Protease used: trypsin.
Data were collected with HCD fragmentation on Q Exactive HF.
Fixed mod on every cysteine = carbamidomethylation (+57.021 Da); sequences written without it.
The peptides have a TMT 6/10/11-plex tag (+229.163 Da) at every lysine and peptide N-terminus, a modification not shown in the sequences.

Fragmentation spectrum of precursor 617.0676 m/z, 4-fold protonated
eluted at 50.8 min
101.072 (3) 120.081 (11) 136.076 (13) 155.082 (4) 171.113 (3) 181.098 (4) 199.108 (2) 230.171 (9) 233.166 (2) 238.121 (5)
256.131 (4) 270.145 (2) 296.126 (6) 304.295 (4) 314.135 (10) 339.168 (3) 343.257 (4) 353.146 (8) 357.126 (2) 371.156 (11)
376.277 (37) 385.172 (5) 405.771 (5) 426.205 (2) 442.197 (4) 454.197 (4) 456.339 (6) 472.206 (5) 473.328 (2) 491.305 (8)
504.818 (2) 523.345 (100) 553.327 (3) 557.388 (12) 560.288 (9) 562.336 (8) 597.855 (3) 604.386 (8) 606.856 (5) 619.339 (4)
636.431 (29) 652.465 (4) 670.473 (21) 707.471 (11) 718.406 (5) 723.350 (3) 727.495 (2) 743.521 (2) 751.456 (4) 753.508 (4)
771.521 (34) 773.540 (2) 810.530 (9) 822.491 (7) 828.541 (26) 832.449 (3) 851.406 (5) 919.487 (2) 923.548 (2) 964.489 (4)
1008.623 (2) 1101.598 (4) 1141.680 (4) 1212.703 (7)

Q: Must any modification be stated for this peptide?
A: No.

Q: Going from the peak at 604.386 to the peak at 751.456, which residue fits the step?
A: A residue mass of 147.068, that of phenylalanine (F), matches the observed gap of 147.070.

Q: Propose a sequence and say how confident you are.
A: SNEYQLIDCAQYFLDK
Assignment confidence: 0.99

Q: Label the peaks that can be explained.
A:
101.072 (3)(Q immonium) 120.081 (11)(F immonium) 136.076 (13)(Y immonium) 155.082 (4)(unassigned) 171.113 (3)(unassigned) 181.098 (4)(unassigned) 199.108 (2)(unassigned) 230.171 (9)(intact tag) 233.166 (2)(unassigned) 238.121 (5)(unassigned)
256.131 (4)(unassigned) 270.145 (2)(unassigned) 296.126 (6)(unassigned) 304.295 (4)(unassigned) 314.135 (10)(unassigned) 339.168 (3)(unassigned) 343.257 (4)(unassigned) 353.146 (8)(unassigned) 357.126 (2)(unassigned) 371.156 (11)(unassigned)
376.277 (37)(y1) 385.172 (5)(unassigned) 405.771 (5)(unassigned) 426.205 (2)(unassigned) 442.197 (4)(unassigned) 454.197 (4)(unassigned) 456.339 (6)(unassigned) 472.206 (5)(unassigned) 473.328 (2)(unassigned) 491.305 (8)(y2)
504.818 (2)(unassigned) 523.345 (100)(unassigned) 553.327 (3)(unassigned) 557.388 (12)(unassigned) 560.288 (9)(b3) 562.336 (8)(unassigned) 597.855 (3)(unassigned) 604.386 (8)(y3) 606.856 (5)(unassigned) 619.339 (4)(unassigned)
636.431 (29)(unassigned) 652.465 (4)(unassigned) 670.473 (21)(unassigned) 707.471 (11)(unassigned) 718.406 (5)(unassigned) 723.350 (3)(b4) 727.495 (2)(unassigned) 743.521 (2)(unassigned) 751.456 (4)(y4) 753.508 (4)(unassigned)
771.521 (34)(unassigned) 773.540 (2)(unassigned) 810.530 (9)(unassigned) 822.491 (7)(unassigned) 828.541 (26)(unassigned) 832.449 (3)(unassigned) 851.406 (5)(b5) 919.487 (2)(unassigned) 923.548 (2)(unassigned) 964.489 (4)(b6)
1008.623 (2)(unassigned) 1101.598 (4)(unassigned) 1141.680 (4)(unassigned) 1212.703 (7)(unassigned)

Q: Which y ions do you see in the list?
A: y1, y2, y3 and y4.

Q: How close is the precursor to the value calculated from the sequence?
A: We calculate m/z 617.0660, so the error is +2.5 ppm.